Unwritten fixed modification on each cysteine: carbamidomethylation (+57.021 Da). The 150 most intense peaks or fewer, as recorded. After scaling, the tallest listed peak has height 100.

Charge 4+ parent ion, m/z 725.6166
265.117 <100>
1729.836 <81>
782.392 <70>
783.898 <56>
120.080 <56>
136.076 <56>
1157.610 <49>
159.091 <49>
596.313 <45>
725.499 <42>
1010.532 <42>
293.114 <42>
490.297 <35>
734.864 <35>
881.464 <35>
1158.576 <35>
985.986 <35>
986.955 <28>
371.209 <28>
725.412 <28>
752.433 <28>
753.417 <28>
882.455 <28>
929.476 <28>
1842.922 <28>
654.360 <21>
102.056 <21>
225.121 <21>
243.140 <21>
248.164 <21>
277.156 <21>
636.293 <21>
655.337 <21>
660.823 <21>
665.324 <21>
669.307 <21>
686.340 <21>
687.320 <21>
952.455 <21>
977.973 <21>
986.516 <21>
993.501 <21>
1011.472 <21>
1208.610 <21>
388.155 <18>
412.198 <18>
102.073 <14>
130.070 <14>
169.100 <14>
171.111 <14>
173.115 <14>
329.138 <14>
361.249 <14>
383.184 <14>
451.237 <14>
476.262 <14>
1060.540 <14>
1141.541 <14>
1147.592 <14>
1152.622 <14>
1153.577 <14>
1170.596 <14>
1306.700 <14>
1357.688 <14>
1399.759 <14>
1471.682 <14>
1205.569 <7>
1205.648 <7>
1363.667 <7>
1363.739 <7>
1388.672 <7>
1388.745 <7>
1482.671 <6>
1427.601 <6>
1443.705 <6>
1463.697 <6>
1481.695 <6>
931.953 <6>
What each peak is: y3 +TIK at 361.249 | y13++ at 783.898 | y14 +Y at 1729.836 | y15 +L at 1842.922 | y16++ +Q at 985.986 | b2 +KN at 243.140 | b3 +Q at 371.209 | b5 +PQ at 596.313 | b6 +W at 782.392 | b7 +F at 929.476 | b9 +QL at 1170.596 | b4-NH3 at 451.237 | b6-NH3++ at 383.184 | b9-NH3 at 1153.577 | internal-PQW at 412.198 | internal-PQWFQ at 687.320 | immonium E at 102.056 | immonium F at 120.080 | immonium Y at 136.076 | immonium W at 159.091
Peptide matches:
1. KNQPQWFQLYVNEDRDISYNTIK, 90%
Modifications: none
Calculated mass: 2898.4301 Da
Matched intensity: 36%
Bonds covered: 9 of 22
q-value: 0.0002
Precursor neutral mass: 2898.437 Da

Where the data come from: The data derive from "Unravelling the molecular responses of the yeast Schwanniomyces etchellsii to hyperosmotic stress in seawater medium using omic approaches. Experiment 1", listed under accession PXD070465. The sample: organism: Schwanniomyces etchellsii; strain: CECT 11406; material: yeast cells. Protease: trypsin. Run on TripleTOF 6600+.